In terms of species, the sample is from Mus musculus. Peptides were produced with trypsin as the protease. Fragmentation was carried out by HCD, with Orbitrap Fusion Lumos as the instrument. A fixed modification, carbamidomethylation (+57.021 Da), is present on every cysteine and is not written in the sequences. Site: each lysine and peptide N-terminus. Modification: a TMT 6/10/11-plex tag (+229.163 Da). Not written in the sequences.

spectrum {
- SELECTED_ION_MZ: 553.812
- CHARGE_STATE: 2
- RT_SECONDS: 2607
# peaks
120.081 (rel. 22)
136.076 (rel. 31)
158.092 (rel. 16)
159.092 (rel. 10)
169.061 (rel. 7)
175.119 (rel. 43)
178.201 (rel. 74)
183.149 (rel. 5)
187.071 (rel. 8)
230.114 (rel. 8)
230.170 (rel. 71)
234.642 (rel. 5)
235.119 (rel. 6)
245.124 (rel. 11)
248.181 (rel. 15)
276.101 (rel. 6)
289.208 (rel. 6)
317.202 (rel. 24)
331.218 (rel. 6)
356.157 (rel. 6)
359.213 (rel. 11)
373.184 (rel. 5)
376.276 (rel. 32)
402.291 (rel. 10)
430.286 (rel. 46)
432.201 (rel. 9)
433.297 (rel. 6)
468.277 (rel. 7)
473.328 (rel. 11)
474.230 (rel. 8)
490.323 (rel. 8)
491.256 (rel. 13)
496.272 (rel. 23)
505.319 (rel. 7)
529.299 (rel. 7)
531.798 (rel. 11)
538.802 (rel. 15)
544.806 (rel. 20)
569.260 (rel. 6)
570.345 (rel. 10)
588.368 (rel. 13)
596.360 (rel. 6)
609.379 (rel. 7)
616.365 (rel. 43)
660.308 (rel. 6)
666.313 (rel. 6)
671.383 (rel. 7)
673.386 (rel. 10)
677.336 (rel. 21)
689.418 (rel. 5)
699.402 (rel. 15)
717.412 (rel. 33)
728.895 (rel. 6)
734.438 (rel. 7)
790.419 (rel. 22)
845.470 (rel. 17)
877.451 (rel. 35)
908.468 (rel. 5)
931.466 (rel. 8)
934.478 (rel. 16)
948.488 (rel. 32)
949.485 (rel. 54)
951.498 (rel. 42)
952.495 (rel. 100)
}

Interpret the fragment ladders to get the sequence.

The 2+ precursor at m/z 553.812 corresponds to a neutral mass of 1105.609 Da.

y series, C-terminal residue first, counted from water plus a proton (19.018):
y1 175.119: +156.101 = R
y ion 491.256: +316.137 = a gap consistent with C(+57.02) + R
y ion 677.336: +186.080 = W
y ion 790.419: +113.083 = L/I
Mass difference, last y ion to MH+: 316.20 = S with the terminal +229.16

The b series goes from the N-terminus, and its starting value is a proton (1.007):
b1 317.202: +316.195 = S with the terminal +229.16
b2 430.286: +113.084 = L/I
b3 616.365: +186.079 = W
b4 717.412: +101.047 = T
b5 845.470: +128.058 = Q
Step from the last b ion to MH+ less water: 243.14 = a gap consistent with R + S

Between the cleavages of b 845.470 and y 175.119, by the precursor mass: 87.03 = S

Record: peptide SLWTQSR, matched; mass 1105.608 Da, calculated. Caveat: nothing in these steps tells L from I.

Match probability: 99%
Explained peaks: y1-NH3 (158.09); imm W (159.09); y1 (175.12); intact tag (230.17); y2-NH3 (245.12); a1 (289.21); b1 (317.20); y3-NH3 (373.18); a2 (402.29); b2 (430.29); y4-NH3 (474.23); y4 (491.26); prec-H2O^2 (544.81); a3 (588.37); b3 (616.37); y5-NH3 (660.31); y5 (677.34); a4 (689.42); b4-H2O (699.40); b4 (717.41); y6 (790.42); b5 (845.47)